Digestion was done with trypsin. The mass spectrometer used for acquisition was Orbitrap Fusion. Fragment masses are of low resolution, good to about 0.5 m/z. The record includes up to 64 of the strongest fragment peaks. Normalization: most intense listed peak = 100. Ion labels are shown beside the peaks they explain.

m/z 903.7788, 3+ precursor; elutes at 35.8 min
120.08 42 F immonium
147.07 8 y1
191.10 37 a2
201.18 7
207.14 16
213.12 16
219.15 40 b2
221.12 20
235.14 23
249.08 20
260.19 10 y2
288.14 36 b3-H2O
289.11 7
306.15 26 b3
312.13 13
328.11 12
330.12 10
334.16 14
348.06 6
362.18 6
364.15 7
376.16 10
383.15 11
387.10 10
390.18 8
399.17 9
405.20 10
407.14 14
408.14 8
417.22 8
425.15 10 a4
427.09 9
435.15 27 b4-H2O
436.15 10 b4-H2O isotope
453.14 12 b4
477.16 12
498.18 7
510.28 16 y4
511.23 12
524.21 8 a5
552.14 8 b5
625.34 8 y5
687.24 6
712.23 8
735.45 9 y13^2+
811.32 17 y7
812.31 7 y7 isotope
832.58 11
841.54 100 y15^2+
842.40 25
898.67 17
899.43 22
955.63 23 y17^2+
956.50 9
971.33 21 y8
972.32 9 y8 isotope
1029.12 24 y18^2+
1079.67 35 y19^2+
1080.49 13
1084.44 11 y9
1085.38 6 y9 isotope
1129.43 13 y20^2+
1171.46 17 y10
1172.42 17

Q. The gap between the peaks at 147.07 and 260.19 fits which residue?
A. Delta = 113.12; match: leucine or isoleucine (L/I) (residue mass 113.08).

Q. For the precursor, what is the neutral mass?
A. 2708.315 Da, from (m/z − 1.00728) × 3.

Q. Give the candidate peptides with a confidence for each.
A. AFSFVTFLDPDVAQSLC[Carbamidomethyl]GEDHIIK
Probability: 0.99